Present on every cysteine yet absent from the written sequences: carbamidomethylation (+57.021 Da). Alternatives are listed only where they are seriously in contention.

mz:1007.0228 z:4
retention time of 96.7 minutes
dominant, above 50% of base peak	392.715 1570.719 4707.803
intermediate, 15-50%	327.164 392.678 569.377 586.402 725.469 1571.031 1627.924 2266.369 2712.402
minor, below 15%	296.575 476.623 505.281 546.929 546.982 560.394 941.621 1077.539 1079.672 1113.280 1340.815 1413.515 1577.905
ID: LAMQEFMILPTGASSFTEAMQIGTEVYHNLKAVIKR
Reliability: 60%
Precursor neutral mass: 4024.062 Da
Matched peaks:
| m/z | ion |
|---|---|
| 569.377 | y(5)-NH3 |
| 586.402 | y(5) |
| 941.621 | y(8) |
| 1077.539 | b(9) |
| 1340.815 | y(11) |
| 1627.924 | y(14) |

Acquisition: The sample was taken from Schistosoma mansoni. Recorded for this sample: material: esophageal fragment; time: adult, 45 days after mouse infection. Enzyme used for proteolysis: trypsin.